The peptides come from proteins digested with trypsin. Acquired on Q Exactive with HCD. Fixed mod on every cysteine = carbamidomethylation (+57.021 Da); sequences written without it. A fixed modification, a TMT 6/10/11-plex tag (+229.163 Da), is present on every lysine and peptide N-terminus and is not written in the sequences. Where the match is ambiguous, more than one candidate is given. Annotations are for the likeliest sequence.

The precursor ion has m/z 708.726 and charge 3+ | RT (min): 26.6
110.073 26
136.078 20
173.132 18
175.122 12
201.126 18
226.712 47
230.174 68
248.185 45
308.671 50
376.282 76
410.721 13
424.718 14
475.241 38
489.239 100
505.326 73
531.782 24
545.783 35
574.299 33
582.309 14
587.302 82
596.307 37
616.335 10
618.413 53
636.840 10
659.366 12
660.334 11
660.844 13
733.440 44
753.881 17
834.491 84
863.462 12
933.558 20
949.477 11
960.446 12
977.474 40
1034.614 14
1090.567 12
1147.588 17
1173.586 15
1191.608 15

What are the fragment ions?
376.282 (y1) | 505.326 (y2) | 618.413 (y3) | 733.440 (y4) | 834.491 (y5) | 933.558 (y6) | 1034.614 (y7) | 616.335 (b3) | 308.671 (b3(2+)) | 424.718 (b5(2+)) | 977.474 (b6) | 489.239 (b6(2+)) | 1090.567 (b7) | 545.783 (b7(2+)) | 1191.608 (b8) | 596.307 (b8(2+)) | 753.881 (b11(2+)) | 960.446 (b6-17) | 587.302 (b8-18(2+)) | 636.840 (b9-18(2+)) | 949.477 (a6) | 173.132 (int TV-28) | 201.126 (int TV) | 230.174 (tag ion)

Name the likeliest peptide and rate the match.
RN[+0.9840]DTMELTVTDIEK
Estimated probability: 95%
Other possibilities: none close

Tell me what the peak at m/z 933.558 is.
The signal at m/z 933.558 is annotated y6: the last 6 residues (VTDIEK), charge 1+.

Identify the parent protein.
ATP synthase subunit delta, chloroplastic (ATPD, Q9SSS9), residues 65 to 78.